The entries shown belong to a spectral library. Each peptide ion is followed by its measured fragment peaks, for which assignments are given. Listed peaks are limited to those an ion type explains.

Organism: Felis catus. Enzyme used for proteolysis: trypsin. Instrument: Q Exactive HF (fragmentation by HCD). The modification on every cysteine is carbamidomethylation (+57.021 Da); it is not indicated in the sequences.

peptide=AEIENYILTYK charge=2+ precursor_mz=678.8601
mz=102.055, i=48, annotation=immonium E;
mz=129.102, i=74, annotation=y1-H2O;
mz=130.086, i=42, annotation=y1-NH3;
mz=136.076, i=43, annotation=immonium Y;
mz=147.113, i=89, annotation=y1;
mz=173.092, i=95, annotation=a2;
mz=201.087, i=100, annotation=b2;
mz=310.176, i=58, annotation=y2;
mz=391.197, i=42, annotation=internal-NYI;
mz=411.224, i=50, annotation=y3;
mz=524.306, i=31, annotation=y4;
mz=914.496, i=26, annotation=y7
Reliability: secure

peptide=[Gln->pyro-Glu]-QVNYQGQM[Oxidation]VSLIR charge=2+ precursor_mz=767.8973
mz=136.076, i=100, annotation=immonium Y;
mz=175.119, i=55, annotation=y1;
mz=183.113, i=20, annotation=a2;
mz=211.109, i=15, annotation=b2;
mz=288.204, i=13, annotation=y2;
mz=325.151, i=40, annotation=b3;
mz=488.319, i=15, annotation=y4;
mz=524.283, i=18, annotation=y9^2+;
mz=855.507, i=34, annotation=y8-CH4SO;
mz=919.502, i=16, annotation=y8;
mz=983.559, i=10, annotation=y9-CH4SO;
mz=1047.571, i=47, annotation=y9
Reliability: secure